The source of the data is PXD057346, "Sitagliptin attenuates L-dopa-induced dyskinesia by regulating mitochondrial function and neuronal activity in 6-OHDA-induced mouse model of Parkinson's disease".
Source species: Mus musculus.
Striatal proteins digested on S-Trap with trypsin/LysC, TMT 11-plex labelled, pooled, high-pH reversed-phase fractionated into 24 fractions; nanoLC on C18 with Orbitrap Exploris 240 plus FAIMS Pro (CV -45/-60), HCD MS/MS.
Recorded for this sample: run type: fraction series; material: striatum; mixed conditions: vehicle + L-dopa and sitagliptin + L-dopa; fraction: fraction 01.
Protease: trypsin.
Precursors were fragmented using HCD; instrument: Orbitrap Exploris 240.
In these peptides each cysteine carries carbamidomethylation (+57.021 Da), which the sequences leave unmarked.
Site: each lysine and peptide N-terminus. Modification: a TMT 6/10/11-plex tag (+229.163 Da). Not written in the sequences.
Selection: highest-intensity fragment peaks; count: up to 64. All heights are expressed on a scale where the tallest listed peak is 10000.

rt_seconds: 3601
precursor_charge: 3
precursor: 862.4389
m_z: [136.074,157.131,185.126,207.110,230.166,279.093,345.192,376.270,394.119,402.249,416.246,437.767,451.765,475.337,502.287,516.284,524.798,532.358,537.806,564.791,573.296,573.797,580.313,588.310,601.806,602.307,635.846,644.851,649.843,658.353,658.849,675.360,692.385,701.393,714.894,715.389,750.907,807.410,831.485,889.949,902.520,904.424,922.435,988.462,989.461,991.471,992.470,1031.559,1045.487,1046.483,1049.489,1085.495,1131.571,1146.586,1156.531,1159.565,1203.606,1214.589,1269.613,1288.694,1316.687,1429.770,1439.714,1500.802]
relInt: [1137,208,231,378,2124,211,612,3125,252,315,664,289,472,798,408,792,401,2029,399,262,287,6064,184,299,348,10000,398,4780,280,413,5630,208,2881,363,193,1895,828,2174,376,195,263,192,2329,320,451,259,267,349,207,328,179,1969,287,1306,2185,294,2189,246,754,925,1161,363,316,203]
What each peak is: 376.27: y1 +K | 475.34: y2 +V | 532.36: y3 +G | 692.39: y4 +C | 807.41: y5 +D | 922.44: y6 +D | 1085.50: y7 +Y | 1156.53: y8 +A | 1269.61: y9 +I | 1439.71: y11 +GI | 345.19: b1 +D | 831.49: b3 +KE | 416.25: b3^2+ | 902.52: b4 +A | 451.77: b4^2+ | 1031.56: b5 +E | 516.28: b5^2+ | 1146.59: b6 +D | 573.80: b6^2+ | 1203.61: b7 +G | 602.31: b7^2+ | 1316.69: b8 +I | 658.85: b8^2+ | 1429.77: b9 +I | 715.39: b9^2+ | 1500.80: b10 +A | 750.91: b10^2+ | 889.95: b12^2+ +YD | 675.36: y4-NH3 | 904.42: y6-H2O | 564.79: b6-H2O^2+ | 649.84: b8-H2O^2+ | 1288.69: a8 | 157.13: int(IA-CO) | 185.13: int(IA) | 279.09: int(YD) | 394.12: int(YDD) | 136.07: imm Y | 230.17: intact tag
Best hit: DKEAEDGIIAYDDCGVK, 99%
Molecular formula: C103[13C]12H184N23[15N]3O38S
Monoisotopic mass: 2584.3299 Da
Backbone bonds with an ion: 15 of 16
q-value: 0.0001
From protein: Cold shock domain-containing protein E1 (Csde1, Q91W50)
Protein's organism: Mus musculus
Neutral mass: 2584.295 Da